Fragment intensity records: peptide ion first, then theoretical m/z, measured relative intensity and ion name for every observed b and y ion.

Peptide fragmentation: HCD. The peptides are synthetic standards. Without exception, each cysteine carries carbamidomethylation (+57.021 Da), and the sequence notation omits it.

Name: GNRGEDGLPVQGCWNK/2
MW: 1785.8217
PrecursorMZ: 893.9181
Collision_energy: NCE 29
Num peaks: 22
147.113 5 y1
261.156 19 y2
328.173 5 b3
447.235 16 y3
514.237 12 b5
562.278 2 b11++
607.266 5 y4
629.264 77 b6
664.287 33 y5
686.285 5 b7
763.844 5 b14++
792.346 21 y6
799.369 100 b8
896.422 5 b9
988.467 77 y8
995.490 35 b10
1123.549 33 b11
1158.572 47 y10
1180.571 12 b12
1273.599 2 y11
1340.601 16 b13
1526.681 5 b14

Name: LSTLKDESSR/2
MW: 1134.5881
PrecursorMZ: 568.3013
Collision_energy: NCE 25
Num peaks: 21
175.119 6 y1
201.123 15 b2
262.151 3 y2
302.171 20 b3
349.183 13 y3
361.177 10 y6++
415.255 14 b4
417.719 14 y7++
468.243 100 y8++
478.226 31 y4
511.759 91 y9++
543.350 5 b5
593.253 80 y5
658.377 19 b6
721.348 75 y6
787.420 9 b7
834.432 27 y7
874.452 2 b8
935.479 20 y8
961.484 3 b9
1022.511 7 y9

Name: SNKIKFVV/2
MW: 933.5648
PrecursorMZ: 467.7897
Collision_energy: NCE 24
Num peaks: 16
118.086 21 y1
202.082 25 b2
217.155 17 y2
330.177 8 b3
359.716 4 b6++
364.223 4 y3
367.252 17 y6++
409.250 100 b7++
424.274 12 y7++
443.261 21 b4
492.318 17 y4
571.356 12 b5
605.402 33 y5
718.425 21 b6
733.497 29 y6
817.493 25 b7

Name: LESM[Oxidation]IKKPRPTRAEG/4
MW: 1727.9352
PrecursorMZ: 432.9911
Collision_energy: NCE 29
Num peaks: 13
243.134 6 b2
418.254 2 y11+++
433.248 17 b11+++
442.241 10 y8++
467.266 6 y12+++
496.277 91 y13+++
506.288 21 y9++
539.291 100 y14+++
570.336 20 y10++
626.878 21 y11++
630.321 4 y6
700.396 3 y12++
743.912 1 y13++

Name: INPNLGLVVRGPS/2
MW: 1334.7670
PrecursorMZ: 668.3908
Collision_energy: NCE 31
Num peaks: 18
203.103 8 y2
228.134 23 b2
260.124 4 y3
325.187 22 b3
416.225 12 y4
439.230 6 b4
515.294 23 y5
552.314 5 b5
554.827 100 y11++
609.336 2 b6
611.849 4 y12++
614.362 33 y6
727.446 15 y7
784.468 72 y8
897.552 26 y9
1011.595 13 y10
1076.657 2 b10
1108.647 38 y11

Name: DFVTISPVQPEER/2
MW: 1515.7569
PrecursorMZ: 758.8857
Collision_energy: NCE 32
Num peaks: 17
175.119 5 y1
263.103 49 b2
304.162 6 y2
362.171 15 b3
427.722 4 y7++
463.219 15 b4
471.238 5 y8++
530.257 20 y4
576.303 1 b5
658.315 6 y5
663.335 2 b6
757.384 3 y6
854.437 69 y7
941.469 100 y8
1054.553 26 y9
1155.600 37 y10
1254.669 3 y11

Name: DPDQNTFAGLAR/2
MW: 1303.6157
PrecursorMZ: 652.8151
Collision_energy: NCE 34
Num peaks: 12
175.119 59 y1
213.087 100 b2
246.156 53 y2
328.114 75 b3
416.262 57 y4
456.173 37 b4
487.299 78 y5
634.367 35 y6
735.415 29 y7
849.458 45 y8
977.516 14 y9
1092.543 12 y10

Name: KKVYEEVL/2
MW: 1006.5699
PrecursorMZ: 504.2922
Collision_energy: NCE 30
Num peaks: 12
132.102 82 y1
231.170 36 y2
257.197 10 b2
324.689 2 b5++
356.266 13 b3
389.211 28 b6++
438.745 47 b7++
519.329 7 b4
648.372 16 b5
777.414 100 b6
876.483 66 b7
879.482 3 y7

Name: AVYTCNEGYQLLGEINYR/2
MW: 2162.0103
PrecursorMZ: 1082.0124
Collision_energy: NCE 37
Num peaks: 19
171.113 25 b2
175.119 34 y1
334.176 14 b3
338.182 22 y2
452.225 39 y3
565.309 54 y4
694.352 14 y5
751.373 100 y6
838.340 3 b7
864.457 59 y7
977.541 44 y8
1105.600 34 y9
1268.663 15 y10
1325.685 49 y11
1454.727 13 y12
1568.770 14 y13
1711.800 2 b15
1728.801 8 y14
1829.849 4 y15

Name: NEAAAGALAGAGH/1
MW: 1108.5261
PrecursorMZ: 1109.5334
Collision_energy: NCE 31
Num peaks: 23
156.077 31 y1
213.098 33 y2
244.093 14 b2
284.135 18 y3
315.130 23 b3
341.157 76 y4
386.167 24 b4
412.194 100 y5
457.204 15 b5
514.226 14 b6
525.278 62 y6
585.263 46 b7
596.315 20 y7
653.337 57 y8
698.347 33 b8
724.374 46 y9
769.384 19 b9
795.411 21 y10
826.405 18 b10
866.448 21 y11
897.442 14 b11
954.464 11 b12
995.490 5 y12